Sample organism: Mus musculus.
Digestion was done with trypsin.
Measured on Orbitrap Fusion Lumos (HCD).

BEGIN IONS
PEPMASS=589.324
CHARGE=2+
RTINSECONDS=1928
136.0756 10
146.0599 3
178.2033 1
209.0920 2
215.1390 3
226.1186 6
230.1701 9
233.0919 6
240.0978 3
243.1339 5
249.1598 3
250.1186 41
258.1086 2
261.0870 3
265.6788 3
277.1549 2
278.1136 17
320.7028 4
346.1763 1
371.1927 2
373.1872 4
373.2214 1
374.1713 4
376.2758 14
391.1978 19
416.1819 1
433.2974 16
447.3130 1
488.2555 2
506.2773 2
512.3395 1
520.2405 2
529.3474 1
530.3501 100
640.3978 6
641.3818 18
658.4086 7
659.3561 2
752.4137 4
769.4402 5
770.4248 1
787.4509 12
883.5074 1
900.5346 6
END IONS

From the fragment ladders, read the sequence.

The precursor at m/z 589.324 with charge 2+ has a neutral mass of 1176.633 Da.

y ladder, starting at 19.018 for water plus a proton, read from the C-terminus:
y1 376.2758: +357.2580 = K(+229.16)
y2 433.2974: +57.0216 = G
y3 530.3501: +97.0527 = P
y4 658.4086: +128.0585 = Q
y5 787.4509: +129.0423 = E
y6 900.5346: +113.0837 = L/I
Spacing between the final y ion and MH+: 277.11 = perhaps N + Y (order unknown)

Here is the b series, read from the N-terminus and starting from a proton (1.007):
b2 278.1136: +277.1063 = perhaps N + Y (order unknown)
b3 391.1978: +113.0842 = L/I
b4 520.2405: +129.0427 = E

Putting the steps together: (277.1063 Da)LEQPGK(+229.16). This is not a full sequence. Leu and Ile weigh the same, so both are written L.

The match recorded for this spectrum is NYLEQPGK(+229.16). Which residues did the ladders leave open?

277.1063 = NY (calculated 277.106)
Whole peptide: calculated 1176.634 Da, measured 1176.633.

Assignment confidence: 0.99
Explained peaks:
- imm. Y, 136.0756
- int(LE-28), 215.1390
- int(QP), 226.1186
- cleaved tag, 230.1701
- int(EQ-18), 240.0978
- int(LE), 243.1339
- int(YL-28), 249.1598
- a(2), 250.1186
- int(EQ), 258.1086
- b(2)-17, 261.0870
- int(YL), 277.1549
- b(2), 278.1136
- int(LEQ), 371.1927
- b(3)-18, 373.1872
- b(3)-17, 374.1713
- y(1), 376.2758
- b(3), 391.1978
- y(2), 433.2974
- y(3)-18, 512.3395
- b(4), 520.2405
- y(3), 530.3501
- y(4)-18, 640.3978
- y(4)-17, 641.3818
- y(4), 658.4086
- y(5)-18, 769.4402
- y(5)-17, 770.4248
- y(5), 787.4509
- y(6)-17, 883.5074
- y(6), 900.5346